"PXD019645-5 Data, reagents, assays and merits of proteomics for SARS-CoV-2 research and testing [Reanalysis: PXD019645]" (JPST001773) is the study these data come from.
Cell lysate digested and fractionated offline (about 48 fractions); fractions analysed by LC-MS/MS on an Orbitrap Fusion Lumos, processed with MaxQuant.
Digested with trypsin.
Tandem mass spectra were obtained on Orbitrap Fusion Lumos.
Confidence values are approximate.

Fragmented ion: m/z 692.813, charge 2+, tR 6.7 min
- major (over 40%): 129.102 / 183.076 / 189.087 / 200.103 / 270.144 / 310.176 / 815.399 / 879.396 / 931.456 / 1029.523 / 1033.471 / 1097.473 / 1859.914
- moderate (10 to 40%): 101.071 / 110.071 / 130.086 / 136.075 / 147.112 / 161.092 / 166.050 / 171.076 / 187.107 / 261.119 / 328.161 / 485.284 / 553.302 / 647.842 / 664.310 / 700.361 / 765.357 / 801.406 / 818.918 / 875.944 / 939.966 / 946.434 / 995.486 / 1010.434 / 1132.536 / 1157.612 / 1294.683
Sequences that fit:
  TSVSMNTDNLM[Oxidation]R, 99%
Modified residues: oxidation on M11
Chemical formula: C53H93N17O22S2
Calculated monoisotopic mass: 1383.6123 Da
Intensity explained: 36%
Residues the ladder does not order: T1-S2, D8-R12
Assigned peaks: a(2) at 161.092, b(2)-H2O at 171.076, b(2) at 189.087, b(3)-H2O at 270.144, y(4)-CH4SO at 485.284, y(5) at 664.310, y(6) at 765.357, y(7)-CH4SO at 815.399, y(7) at 879.396, y(8) at 1010.434, y(9)-CH4SO at 1033.471, y(9) at 1097.473, y(10)-CH4SO at 1132.536